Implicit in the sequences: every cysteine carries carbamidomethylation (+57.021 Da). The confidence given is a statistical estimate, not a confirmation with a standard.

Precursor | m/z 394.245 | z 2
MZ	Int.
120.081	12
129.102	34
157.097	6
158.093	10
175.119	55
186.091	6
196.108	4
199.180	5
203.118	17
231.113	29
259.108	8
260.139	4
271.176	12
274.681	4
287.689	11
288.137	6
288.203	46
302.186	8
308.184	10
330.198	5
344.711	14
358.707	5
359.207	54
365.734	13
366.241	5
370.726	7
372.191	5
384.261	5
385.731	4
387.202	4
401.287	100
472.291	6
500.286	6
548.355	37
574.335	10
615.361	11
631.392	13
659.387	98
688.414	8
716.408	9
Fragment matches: 175.119 y(1)+ +R | 288.203 y(2)+ +L | 401.287 y(3)+ +L | 548.355 y(4)+ +F | 274.681 y(4)++ | 631.392 y(5)+ +T(-18.01) | 365.734 y(6)++ +V | 157.097 b(2)+ +GV | 387.202 b(4)+ +T(-18.01)F | 500.286 b(5)+ +L | 158.093 y(1)-NH3+ | 271.176 y(2)-NH3+ | 384.261 y(3)-NH3+ | 129.102 a(2)+ | 359.207 a(4)+ | 472.291 a(5)+ | 385.731 precursor-NH3++ | 203.118 int(T(-18.01)F-CO) | 231.113 int(T(-18.01)F) | 120.081 immonium F
Interpretation: GVT(-18.01)FLLR (prob. 90%)
Modified residues: dehydration on T3 | Matched intensity: 66% | Bond coverage: 6 of 6 | From protein: Alpha-1B-glycoprotein (A1BG, P04217) | Position in protein: 145-151 | Neutral mass: 786.475 Da

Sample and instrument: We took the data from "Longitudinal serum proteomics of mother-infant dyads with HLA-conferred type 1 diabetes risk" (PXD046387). In terms of species, the sample is from Homo sapiens. Sample conditions: material: serum; clinical group: HLA-conferred type 1 diabetes risk; time: time of delivery. Digestion protease: trypsin. Spectra were recorded on Q Exactive HF using HCD fragmentation.